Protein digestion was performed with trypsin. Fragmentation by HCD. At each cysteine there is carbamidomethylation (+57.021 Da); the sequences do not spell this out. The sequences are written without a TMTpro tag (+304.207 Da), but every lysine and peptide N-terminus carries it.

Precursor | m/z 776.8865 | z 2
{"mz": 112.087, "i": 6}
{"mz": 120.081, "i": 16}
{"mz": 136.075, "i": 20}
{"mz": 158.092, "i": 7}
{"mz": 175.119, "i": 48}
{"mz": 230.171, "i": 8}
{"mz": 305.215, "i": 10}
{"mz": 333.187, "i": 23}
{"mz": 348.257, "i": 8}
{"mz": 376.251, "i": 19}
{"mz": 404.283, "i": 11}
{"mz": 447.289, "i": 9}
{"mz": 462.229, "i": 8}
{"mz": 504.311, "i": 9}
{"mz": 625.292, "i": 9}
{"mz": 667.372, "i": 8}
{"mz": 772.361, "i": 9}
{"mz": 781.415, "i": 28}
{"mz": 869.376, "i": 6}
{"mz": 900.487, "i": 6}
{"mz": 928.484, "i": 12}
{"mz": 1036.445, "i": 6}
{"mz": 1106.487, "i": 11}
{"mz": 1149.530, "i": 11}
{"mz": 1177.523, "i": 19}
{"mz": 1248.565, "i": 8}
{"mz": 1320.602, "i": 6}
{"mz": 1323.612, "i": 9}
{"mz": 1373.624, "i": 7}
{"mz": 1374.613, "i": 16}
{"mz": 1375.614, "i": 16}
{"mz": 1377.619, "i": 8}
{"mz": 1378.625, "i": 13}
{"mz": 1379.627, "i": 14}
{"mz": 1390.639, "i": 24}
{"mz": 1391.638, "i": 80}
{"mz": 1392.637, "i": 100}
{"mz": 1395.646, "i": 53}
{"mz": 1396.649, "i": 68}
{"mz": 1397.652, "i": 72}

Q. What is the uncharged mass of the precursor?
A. First m/z − 1.00728, then × 2: 1551.758 Da.

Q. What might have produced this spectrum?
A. AAGYNFYGTER
Assignment confidence: 99%

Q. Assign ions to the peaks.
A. 112.087: Imm-R-NH3; 120.081: Imm-F; 136.075: Imm-Y; 158.092: y1-NH3; 175.119: y1; 305.215: cleaved tag; 348.257: a1; 376.251: b1; 447.289: b2; 462.229: y4; 504.311: b3; 625.292: y5; 667.372: b4; 772.361: y6; 781.415: b5; 869.376: y7-NH3; 900.487: a6; 928.484: b6; 1106.487: y9; 1177.523: y10

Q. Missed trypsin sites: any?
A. The peptide contains none.

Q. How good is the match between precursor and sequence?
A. The mass error is -3.7 ppm, as the calculated m/z is 776.8894.

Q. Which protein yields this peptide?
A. DNA-directed RNA polymerase I subunit RPA2 (POLR1B, Q9H9Y6), residues 968 to 978.